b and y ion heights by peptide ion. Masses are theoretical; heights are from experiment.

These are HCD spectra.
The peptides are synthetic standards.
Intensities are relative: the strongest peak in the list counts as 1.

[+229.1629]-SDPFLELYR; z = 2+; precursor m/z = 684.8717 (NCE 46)
175.1190 0.61 y1
317.2022 0.20 b1
338.1823 0.11 y2
432.2292 1.00 b2
451.2664 0.22 y3
529.2819 0.24 b3
580.3090 0.05 y4
676.3503 0.53 b4
693.3930 0.05 y5
789.4344 0.18 b5
840.4614 0.03 y6
918.4770 0.14 b6
937.5142 0.61 y7

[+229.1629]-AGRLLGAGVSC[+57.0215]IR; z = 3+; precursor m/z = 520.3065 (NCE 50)
175.1190 1.00 y1
257.6686 0.29 b3²⁺
268.1365 0.11 y4²⁺
288.2030 0.16 y2
301.2073 0.32 b1
358.2288 0.27 b2
370.7527 0.03 b5²⁺
399.2634 0.06 b6²⁺
434.7820 0.09 b7²⁺
448.2337 0.09 y3
463.2927 0.59 b8²⁺
512.8269 0.09 b9²⁺
514.3299 0.04 b3
535.2657 0.28 y4
556.3429 0.05 b10²⁺
627.4139 0.01 b4
634.3341 0.06 y5
691.3556 0.20 y6
762.3927 0.10 y7
819.4141 0.38 y8
868.5566 0.04 b7
925.5781 0.14 b8
932.4982 0.18 y9
1045.5823 0.09 y10

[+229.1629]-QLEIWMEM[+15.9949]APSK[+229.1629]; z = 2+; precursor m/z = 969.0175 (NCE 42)
358.2288 0.80 b1
376.2757 0.34 y1
463.3078 0.08 y2
471.3128 0.33 b2
560.3605 0.64 y3
600.3555 1.00 b3
631.3976 0.18 y4
713.4395 0.39 b4
899.5188 0.15 b5
1030.5593 0.07 b6
1159.6019 0.06 b7

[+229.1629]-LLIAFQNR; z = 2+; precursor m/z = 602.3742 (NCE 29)
175.1190 0.38 y1
289.1619 0.04 y2
343.2543 0.69 b1
417.2205 0.04 y3
456.3383 0.65 b2
564.2889 0.15 y4
569.4224 0.54 b3
635.3260 0.46 y5
640.4595 0.74 b4
748.4100 0.66 y6
787.5280 0.40 b5
861.4941 1.00 y7
915.5865 0.34 b6
1029.6294 0.30 b7

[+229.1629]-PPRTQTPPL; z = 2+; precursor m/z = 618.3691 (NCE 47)
132.1019 0.02 y1
229.1547 1.00 y2
326.2074 0.52 y3
327.2230 0.17 b1
341.2159 0.03 b4²⁺
405.2452 0.08 b5²⁺
455.7690 0.03 b6²⁺
504.2954 0.02 b7²⁺
580.3768 0.02 b3
681.4245 0.08 b4
809.4831 0.04 b5
909.5153 0.03 y8
910.5308 0.04 b6
1007.5836 0.03 b7

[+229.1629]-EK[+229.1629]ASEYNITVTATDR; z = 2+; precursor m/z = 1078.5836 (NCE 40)
175.1190 0.86 y1
290.1459 0.07 y2
359.2128 0.21 b1
391.1936 0.09 y3
462.2307 0.13 y4
563.2784 0.15 y5
640.8480 1.00 b7²⁺
662.3468 0.14 y6
697.3900 0.26 b8²⁺
716.4707 0.23 b2
747.9139 0.22 b9²⁺
763.3945 0.10 y7
787.5078 0.14 b3
797.4481 0.05 b10²⁺
874.5399 0.06 b4
876.4785 0.08 y8
899.4808 0.09 y14²⁺
990.5214 0.08 y9
991.5278 0.04 b14²⁺
1003.5825 0.26 b5
1153.5848 0.20 y10
1166.6458 0.11 b6
1280.6887 0.30 b7
1282.6273 0.07 y11
1369.6594 0.13 y12
1393.7727 0.09 b8
1440.6965 0.07 y13
1494.8204 0.04 b9

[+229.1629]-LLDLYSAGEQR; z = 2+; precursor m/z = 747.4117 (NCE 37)
175.1190 0.37 y1
303.1775 0.69 y2
343.2543 0.58 b1
432.2201 0.02 y3
456.3383 0.23 b2
489.2416 0.07 y4
560.2787 0.08 y5
571.3653 1.00 b3
647.3107 0.14 y6
684.4493 0.39 b4
810.3741 0.17 y7
847.5127 0.26 b5
923.4581 0.69 y8
934.5447 0.17 b6
1005.5818 0.08 b7
1038.4851 0.23 y9
1062.6033 0.14 b8
1151.5691 0.33 y10
1191.6459 0.14 b9

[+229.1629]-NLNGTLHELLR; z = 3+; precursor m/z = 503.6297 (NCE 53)
175.1190 0.44 y1
288.2030 0.06 y2
334.1979 0.06 y5²⁺
344.2131 1.00 b1
401.2871 0.15 y3
457.2972 0.32 b2
530.3297 0.18 y4
571.3401 0.22 b3
611.3431 0.01 b9²⁺
628.3616 0.15 b4
667.3886 0.06 y5
729.4092 0.05 b5
780.4727 0.01 y6

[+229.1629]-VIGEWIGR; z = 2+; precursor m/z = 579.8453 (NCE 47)
175.1190 0.78 y1
232.1404 0.24 y2
329.2386 0.72 b1
345.2245 0.15 y3
442.3227 0.26 b2
499.3441 0.37 b3
531.3038 0.33 y4
628.3867 1.00 b4
660.3464 0.04 y5
717.3679 0.12 y6
814.4661 0.12 b5
830.4519 0.16 y7

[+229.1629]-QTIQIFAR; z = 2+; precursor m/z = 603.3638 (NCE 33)
175.1190 1.00 y1
246.1561 0.10 y2
358.2288 0.64 b1
393.2245 0.12 y3
459.2765 0.28 b2
506.3085 0.08 y4
572.3605 0.32 b3
634.3671 0.16 y5
700.4191 0.81 b4
747.4512 0.17 y6
813.5032 0.64 b5
848.4988 0.51 y7
960.5716 0.36 b6
1031.6086 0.27 b7

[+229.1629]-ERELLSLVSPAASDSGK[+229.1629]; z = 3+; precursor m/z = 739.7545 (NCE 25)
376.2757 0.12 y1
433.2972 0.12 y2
481.2612 0.88 y8²⁺
520.3292 0.38 y3
524.7772 0.25 y9²⁺
535.8240 0.25 b7²⁺
585.3582 0.62 b8²⁺
628.8742 1.00 b9²⁺
635.3562 0.25 y4
712.9192 0.50 b11²⁺
722.3882 0.50 y5
748.4377 0.62 b12²⁺
791.9537 0.25 b13²⁺
793.4253 0.25 y6
849.4672 0.38 b14²⁺
892.9832 0.12 b15²⁺
961.5152 0.62 y8
1048.5472 0.38 y9
1169.7091 0.25 b8
1256.7412 0.38 b9

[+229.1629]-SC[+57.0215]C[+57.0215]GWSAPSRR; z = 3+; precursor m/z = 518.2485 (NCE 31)
175.1190 0.69 y1
258.1561 0.40 y4²⁺
293.6746 0.17 y5²⁺
317.2022 0.04 b1
337.1906 0.23 y6²⁺
418.2521 0.04 y3
430.2303 0.10 y7²⁺
458.7410 0.08 y8²⁺
477.2329 0.12 b2
515.3049 0.59 y4
538.7563 0.03 y9²⁺
586.3420 0.16 y5
618.7717 0.10 y10²⁺
637.2635 0.15 b3
673.3740 0.33 y6
689.8133 0.48 b10²⁺
694.2850 1.00 b4
859.4533 0.03 y7
880.3643 0.21 b5
967.3964 0.22 b6
1038.4335 0.14 b7
1222.5182 0.03 b9

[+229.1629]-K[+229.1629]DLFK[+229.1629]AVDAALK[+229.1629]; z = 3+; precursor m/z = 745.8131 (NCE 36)
376.2757 0.05 y1
489.3598 0.02 y2
560.3969 0.02 y3
631.4340 0.06 y4
660.4363 0.03 b5²⁺
695.9549 0.03 b6²⁺
702.4550 0.03 b2
745.4891 1.00 b7²⁺
746.4610 0.33 y5
767.4921 0.03 y10²⁺
803.0026 0.07 b8²⁺
838.5211 0.01 b9²⁺
874.0397 0.01 b10²⁺
930.5817 0.01 b11²⁺

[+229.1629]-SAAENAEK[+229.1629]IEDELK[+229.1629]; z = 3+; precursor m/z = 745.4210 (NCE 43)
317.2022 0.86 b1
376.2757 1.00 y1
388.2393 0.72 b2
459.2765 0.49 b3
489.3598 0.49 y2
588.3190 0.49 b4
618.4024 0.49 y3
630.3535 0.19 b8²⁺
666.9106 0.07 y7²⁺
686.8954 0.07 b9²⁺
702.3620 0.46 b5
731.4319 0.02 y8²⁺
733.4293 0.21 y4
751.4167 0.07 b10²⁺
766.9504 0.02 y9²⁺
773.3991 0.24 b6
808.9302 0.19 b11²⁺
862.4719 0.24 y5
873.4515 0.11 b12²⁺
888.4932 0.03 y11²⁺
902.4417 0.29 b7
924.0118 0.02 y12²⁺
959.5303 0.03 y13²⁺
975.5560 0.16 y6
1259.6996 0.02 b8